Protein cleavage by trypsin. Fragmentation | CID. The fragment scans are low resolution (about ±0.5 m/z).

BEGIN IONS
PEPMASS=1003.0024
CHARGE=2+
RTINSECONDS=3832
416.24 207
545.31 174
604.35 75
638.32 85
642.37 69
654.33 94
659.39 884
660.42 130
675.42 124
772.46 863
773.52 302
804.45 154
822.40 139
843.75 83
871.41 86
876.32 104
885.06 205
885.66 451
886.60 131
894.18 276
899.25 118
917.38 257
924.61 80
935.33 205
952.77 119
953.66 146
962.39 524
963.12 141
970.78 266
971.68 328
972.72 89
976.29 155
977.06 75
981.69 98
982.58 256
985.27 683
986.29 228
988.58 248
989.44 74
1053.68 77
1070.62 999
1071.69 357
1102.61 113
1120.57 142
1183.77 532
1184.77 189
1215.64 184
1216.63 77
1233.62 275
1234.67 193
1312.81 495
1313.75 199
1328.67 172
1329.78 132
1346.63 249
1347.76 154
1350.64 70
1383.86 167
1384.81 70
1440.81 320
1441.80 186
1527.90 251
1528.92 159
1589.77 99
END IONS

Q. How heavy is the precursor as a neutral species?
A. The value is 2003.990 Da, the product of (m/z − 1.00728) and 2.

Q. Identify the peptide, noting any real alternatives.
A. M(ox)ATGTSGAELANIINEGALR [almost certain, 99%]

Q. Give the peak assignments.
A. y4+ = 416.24 | y5+ = 545.31 | y6+ = 659.39 | y7+ = 772.46 | y8+ = 885.66 | y10+ = 1070.62 | y11+ = 1183.77 | y12+ = 1312.81 | y13+ = 1383.86 | y14+ = 1440.81 | y15+ = 1527.90 | y17++ = 843.75 | y18++ = 894.18 | b9+ = 822.40 | b10+ = 935.33 | b12+ = 1120.57 | b13+ = 1233.62 | b14+ = 1346.63 | b16+ = 1589.77 | y6-NH3+ = 642.37 | y9-NH3+ = 982.58 | y10-NH3+ = 1053.68 | b7-H2O+ = 604.35 | b8-H2O+ = 675.42 | b9-H2O+ = 804.45 | b10-H2O+ = 917.38 | b11-H2O+ = 988.58 | b12-H2O+ = 1102.61 | b13-H2O+ = 1215.64 | b14-H2O+ = 1328.67 | y6+ 13C = 660.42 | y7+ 13C = 773.52 | y8+ 13C = 886.60 | b11-H2O+ 13C = 989.44 | y10+ 13C = 1071.69 | y11+ 13C = 1184.77 | b13+ 13C = 1234.67 | y12+ 13C = 1313.75 | b14-H2O+ 13C = 1329.78 | b14+ 13C = 1347.76 | y13+ 13C = 1384.81 | y14+ 13C = 1441.80 | y15+ 13C = 1528.92

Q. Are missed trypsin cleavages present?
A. No, none.

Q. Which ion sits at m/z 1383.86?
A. m/z 1383.86 is assigned as y13+, that is, the last 13 residues (AELANIINEGALR), charge 1+.